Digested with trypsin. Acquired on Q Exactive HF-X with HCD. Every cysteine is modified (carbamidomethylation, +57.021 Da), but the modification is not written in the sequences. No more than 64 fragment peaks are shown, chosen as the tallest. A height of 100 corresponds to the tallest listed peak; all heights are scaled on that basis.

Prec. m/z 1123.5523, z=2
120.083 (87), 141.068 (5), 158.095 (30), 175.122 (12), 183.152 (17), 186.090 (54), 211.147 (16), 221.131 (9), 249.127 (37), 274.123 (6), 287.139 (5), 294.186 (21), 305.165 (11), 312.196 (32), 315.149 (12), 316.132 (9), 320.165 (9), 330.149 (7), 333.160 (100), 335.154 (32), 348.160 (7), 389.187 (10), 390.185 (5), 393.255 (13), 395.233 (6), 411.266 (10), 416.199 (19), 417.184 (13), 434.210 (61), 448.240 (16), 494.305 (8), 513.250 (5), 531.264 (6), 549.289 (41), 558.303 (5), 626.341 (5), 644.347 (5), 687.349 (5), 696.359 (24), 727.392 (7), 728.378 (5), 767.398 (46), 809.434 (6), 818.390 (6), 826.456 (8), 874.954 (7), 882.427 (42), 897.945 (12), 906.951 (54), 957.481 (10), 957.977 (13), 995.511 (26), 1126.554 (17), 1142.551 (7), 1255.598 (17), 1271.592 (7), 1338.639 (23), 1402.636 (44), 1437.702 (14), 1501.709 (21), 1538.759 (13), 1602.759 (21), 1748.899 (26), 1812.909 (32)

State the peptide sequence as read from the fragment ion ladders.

Precursor (2+) at m/z 1123.5523: neutral mass 2245.090 Da.

Reading the y ions from the C-terminus, with water plus a proton (19.018) as the start:
y1 175.122: +156.104 = R
y2 335.154: +160.032 = C(+57.02)
y3 448.240: +113.086 = L/I
y4 549.289: +101.049 = T
y5 696.359: +147.070 = F
y6 767.398: +71.039 = A
y7 882.427: +115.029 = D
y8 995.511: +113.084 = L/I
y9 1126.554: +131.043 = M
y10 1255.598: +129.044 = E
y11 1402.636: +147.038 = M(+15.99)
y12 1501.709: +99.073 = V
y13 1602.759: +101.050 = T
y15 1812.909: +210.150 = a gap (could be L/I + P, in either order)
Subtracting the last y ion from MH+: 433.19 = an unresolved gap

b series, read from the N-terminus, starting from a proton (1.007):
b2 186.090: +185.083 = a gap (could be A + N, or G + Q, in either order)
b3 333.160: +147.070 = F
b4 434.210: +101.050 = T
b5 531.264: +97.054 = P
b6 644.347: +113.083 = L/I

That gives <185.083>FTPLTVM[+15.9949]EMLDAFTLCR; these steps do not settle the rest. I and L are not distinguished.

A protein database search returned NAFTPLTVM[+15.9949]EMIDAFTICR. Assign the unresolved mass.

185.083 = NA (calculated 185.080)
Whole peptide: calculated 2245.058 Da, measured 2245.090.

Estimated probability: 90%
Could also be: NAFTPLTVMEM[+15.9949]IDAFTICR [10%]
Ions assigned (top candidate):
mz,ion
175.122,y1
335.154,y2
448.240,y3
549.289,y4
696.359,y5
767.398,y6
882.427,y7
995.511,y8
1126.554,y9
1255.598,y10
1402.636,y11
1501.709,y12
1602.759,y13
1812.909,y15
906.951,y15++
957.481,y16++
186.090,b2
333.160,b3
434.210,b4
531.264,b5
644.347,b6
1338.639,y11-CH4SO
1437.702,y12-CH4SO
1538.759,y13-CH4SO
1748.899,y15-CH4SO
874.954,y15-CH4SO++
897.945,y15-H2O++
315.149,b3-H2O
316.132,b3-NH3
416.199,b4-H2O
417.184,b4-NH3
513.250,b5-H2O
626.341,b6-H2O
727.392,b7-H2O
728.378,b7-NH3
826.456,b8-H2O
158.095,a2
305.165,a3
183.152,int PL-CO
211.147,int PL
221.131,int FT-CO
249.127,int FT
274.123,int IC
294.186,int TPL-H2O
312.196,int TPL
320.165,int AFT
411.266,int PLTV
558.303,int PLTVM[+15.9949]
687.349,int PLTVM[+15.9949]E
120.083,imm(F)
957.977,y16++ M+1